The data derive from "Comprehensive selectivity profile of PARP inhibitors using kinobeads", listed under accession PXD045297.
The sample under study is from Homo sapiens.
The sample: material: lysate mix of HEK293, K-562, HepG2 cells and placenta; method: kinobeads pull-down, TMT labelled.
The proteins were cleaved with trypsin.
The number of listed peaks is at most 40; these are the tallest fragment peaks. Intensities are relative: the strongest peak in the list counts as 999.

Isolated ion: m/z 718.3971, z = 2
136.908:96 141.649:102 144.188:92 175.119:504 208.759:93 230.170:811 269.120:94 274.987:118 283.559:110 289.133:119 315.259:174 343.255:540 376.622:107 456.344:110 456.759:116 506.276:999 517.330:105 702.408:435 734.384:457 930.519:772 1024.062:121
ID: [TMT6plex]-LLMDLDISMR
ID confidence: very high, 99%
Elemental formula: C59[13C]4H111N14[15N]O18S2
Mass error: +1.3 ppm
Intensity explained: 81%
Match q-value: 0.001
Source protein: Dual specificity mitogen-activated protein kinase kinase 6 (MAP2K6, P52564)
Organism: Homo sapiens
Observed mass: 1434.780 Da
Peak annotations:
mz,ion
506.276,y4
230.170,tag ion
930.519,b6
343.255,b1
175.119,y1
734.384,y6
702.408,b4
315.259,a1
289.133,y2-NH3
456.344,b2